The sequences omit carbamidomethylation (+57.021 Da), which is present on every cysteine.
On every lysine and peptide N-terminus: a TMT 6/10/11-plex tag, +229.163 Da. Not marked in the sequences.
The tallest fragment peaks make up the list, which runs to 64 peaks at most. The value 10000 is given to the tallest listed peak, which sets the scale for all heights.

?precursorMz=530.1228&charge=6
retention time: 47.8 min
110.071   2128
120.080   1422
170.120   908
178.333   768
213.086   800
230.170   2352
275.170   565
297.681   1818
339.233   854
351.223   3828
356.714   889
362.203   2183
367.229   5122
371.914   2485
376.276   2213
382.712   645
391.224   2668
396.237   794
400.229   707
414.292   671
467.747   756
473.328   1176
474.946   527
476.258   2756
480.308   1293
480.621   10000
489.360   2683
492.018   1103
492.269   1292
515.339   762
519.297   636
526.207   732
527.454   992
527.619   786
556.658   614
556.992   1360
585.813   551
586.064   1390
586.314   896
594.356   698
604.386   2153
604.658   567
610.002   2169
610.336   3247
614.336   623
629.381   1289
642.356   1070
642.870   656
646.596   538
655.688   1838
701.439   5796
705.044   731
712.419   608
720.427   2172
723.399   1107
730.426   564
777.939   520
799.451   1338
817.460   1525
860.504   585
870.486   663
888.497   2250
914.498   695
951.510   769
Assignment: HLNEIDLFHCIDPNDSKHKR
Certainty: confident
Modified residues: only the fixed ones
Formula: C131[13C]12H226N37[15N]3O39S
Calculated monoisotopic mass: 3174.6965 Da
Matched intensity: 48%
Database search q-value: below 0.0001
Protein's organism: Homo sapiens
Measured neutral mass: 3174.693 Da
Order not shown by the fragments: L2-N3, I5-D6, L7-F8, P13-D15, S16-R20
Marked peaks:
110.07	imm. H
120.08	imm. F
213.09	internal-DP
230.17	whole tag
297.68	b3^2+
339.23	a1
362.20	b4^2+
367.23	b1
371.91	y5^3+
467.75	b6-NH3^2+
476.26	b6^2+
480.62	y8^3+
526.21	internal-HCID
556.66	y10^3+
594.36	b3
610.00	y11^3+
610.34	y11^3+ 13C
655.69	y12^3+
720.43	y8^2+
723.40	b4
777.94	y9^2+
914.50	y11^2+
951.51	b6

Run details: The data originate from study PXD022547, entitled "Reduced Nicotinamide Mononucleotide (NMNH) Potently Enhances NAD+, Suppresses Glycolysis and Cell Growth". The sample analysed here came from Homo sapiens. Experimental condition: material: cultured cells. Proteolytic enzyme: trypsin. Spectra from Orbitrap Fusion Lumos, fragmentation method HCD.